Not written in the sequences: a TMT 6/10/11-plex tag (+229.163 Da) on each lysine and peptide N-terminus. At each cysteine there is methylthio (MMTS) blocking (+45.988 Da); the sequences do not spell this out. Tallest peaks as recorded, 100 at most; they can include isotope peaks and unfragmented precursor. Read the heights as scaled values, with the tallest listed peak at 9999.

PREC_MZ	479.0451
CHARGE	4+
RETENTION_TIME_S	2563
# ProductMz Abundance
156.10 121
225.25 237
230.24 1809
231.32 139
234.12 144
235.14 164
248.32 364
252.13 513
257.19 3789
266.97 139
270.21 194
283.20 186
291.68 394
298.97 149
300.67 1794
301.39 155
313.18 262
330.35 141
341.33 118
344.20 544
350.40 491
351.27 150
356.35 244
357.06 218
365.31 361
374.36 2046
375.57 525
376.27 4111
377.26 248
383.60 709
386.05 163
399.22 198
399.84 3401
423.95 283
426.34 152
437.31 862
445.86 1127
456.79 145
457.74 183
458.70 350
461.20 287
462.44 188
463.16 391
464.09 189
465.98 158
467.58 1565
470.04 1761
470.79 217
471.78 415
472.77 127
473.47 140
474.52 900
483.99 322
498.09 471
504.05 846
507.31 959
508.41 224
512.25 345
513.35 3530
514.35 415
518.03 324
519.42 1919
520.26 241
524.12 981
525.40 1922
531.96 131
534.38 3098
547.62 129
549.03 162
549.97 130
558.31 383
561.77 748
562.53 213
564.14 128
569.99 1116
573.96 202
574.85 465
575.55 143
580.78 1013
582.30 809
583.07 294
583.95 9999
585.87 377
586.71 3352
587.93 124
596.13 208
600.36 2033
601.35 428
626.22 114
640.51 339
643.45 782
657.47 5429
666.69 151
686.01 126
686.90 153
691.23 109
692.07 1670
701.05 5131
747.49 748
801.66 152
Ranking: {"NPKPATVFSHK": 0.99}
Modified residues: only the fixed ones; Calculated mass: 1912.1503 Da; Mass error: +0.5 ppm; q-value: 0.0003; Measured neutral mass: 1912.151 Da
Peak identities:
583.95 b7^2
657.47 b8^2
701.05 b9^2
376.27 y1
257.19 y2^2
513.35 y2
399.84 b3^2
534.38 b6^2
374.36 y4^2
600.36 y3
525.40 b6-H2O^2
300.67 y3^2
692.07 b9-H2O^2
524.12 y10^3
582.30 y3-H2O
747.49 y4
344.20 b1
601.35 y3+i
514.35 y2+i
558.31 y8^2
483.99 b5^2
423.95 y5^2
377.26 y1+i

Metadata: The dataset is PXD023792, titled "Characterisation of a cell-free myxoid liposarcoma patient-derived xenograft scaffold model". The sample originates from Homo sapiens. Conditions of this sample: material: decellularised tumour scaffold; clinical group: myxoid liposarcoma. Proteolysis: trypsin. The instrument in this experiment was Orbitrap Fusion; ions were fragmented by CID. The fragment scans are low resolution (about ±0.5 m/z).